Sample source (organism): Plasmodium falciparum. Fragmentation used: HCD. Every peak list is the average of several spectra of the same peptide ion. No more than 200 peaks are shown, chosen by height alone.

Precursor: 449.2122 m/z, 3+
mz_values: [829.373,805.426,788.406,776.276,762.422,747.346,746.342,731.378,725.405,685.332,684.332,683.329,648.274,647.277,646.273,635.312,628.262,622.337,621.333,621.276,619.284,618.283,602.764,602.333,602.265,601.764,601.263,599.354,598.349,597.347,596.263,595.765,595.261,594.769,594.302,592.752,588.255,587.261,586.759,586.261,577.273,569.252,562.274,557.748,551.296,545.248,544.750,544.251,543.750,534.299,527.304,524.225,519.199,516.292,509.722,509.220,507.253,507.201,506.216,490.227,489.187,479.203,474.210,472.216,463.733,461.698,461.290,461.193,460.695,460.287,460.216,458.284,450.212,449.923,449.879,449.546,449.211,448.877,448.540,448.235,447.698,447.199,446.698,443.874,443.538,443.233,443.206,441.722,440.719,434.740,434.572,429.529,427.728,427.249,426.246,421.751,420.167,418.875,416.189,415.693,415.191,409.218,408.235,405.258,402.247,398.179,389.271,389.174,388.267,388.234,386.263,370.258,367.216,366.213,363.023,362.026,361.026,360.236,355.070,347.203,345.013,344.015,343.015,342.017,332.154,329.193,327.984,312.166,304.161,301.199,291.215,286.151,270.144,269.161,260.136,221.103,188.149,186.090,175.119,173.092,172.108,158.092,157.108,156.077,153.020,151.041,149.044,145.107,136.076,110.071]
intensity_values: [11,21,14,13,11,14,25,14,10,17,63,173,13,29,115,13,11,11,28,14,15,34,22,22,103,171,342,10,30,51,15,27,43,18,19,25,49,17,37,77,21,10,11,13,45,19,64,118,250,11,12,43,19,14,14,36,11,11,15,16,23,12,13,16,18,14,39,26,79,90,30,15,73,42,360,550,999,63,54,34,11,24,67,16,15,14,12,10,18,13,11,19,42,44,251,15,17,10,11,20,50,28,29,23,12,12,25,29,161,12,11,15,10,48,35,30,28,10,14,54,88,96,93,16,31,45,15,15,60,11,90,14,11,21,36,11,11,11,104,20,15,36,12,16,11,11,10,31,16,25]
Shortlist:
1. [iTRAQ4plex]-DC[Carbamidomethyl]SRPC[Carbamidomethyl]PPGR (0.99)
Formula: C50[13C]3H88N19[15N]O17S2
Bond coverage: 8 of 9
Peak identities: 175.119: y1, 329.193: y3, 426.246: y4, 683.329: y6, 463.733: y8(2+), 543.750: y9(2+), 260.136: b1, 420.167: b2, 507.201: b3, 332.154: b4(2+), 460.695: b6(2+), 509.220: b7(2+), 557.748: b8(2+), 157.108: y1-18, 158.092: y1-17, 312.166: y3-17, 408.235: y4-18, 409.218: y4-17, 569.252: y5-17, 489.187: b3-18, 646.273: b4-17, 479.203: a3, 443.206: parent-18(3+), 443.538: parent-17(3+), 449.211: parent(3+), 145.107: whole tag, 427.249: y4 iso1, 443.874: parent-17(3+) iso1, 449.546: parent(3+) iso1, 449.879: parent(3+) iso2, 450.212: parent(3+) iso3, 461.193: b6(2+) iso1, 461.698: b6(2+) iso2, 509.722: b7(2+) iso1, 544.251: y9(2+) iso1, 544.750: y9(2+) iso2, 545.248: y9(2+) iso3, 647.277: b4-17 iso1, 648.274: b4-17 iso2, 684.332: y6 iso1, 685.332: y6 iso2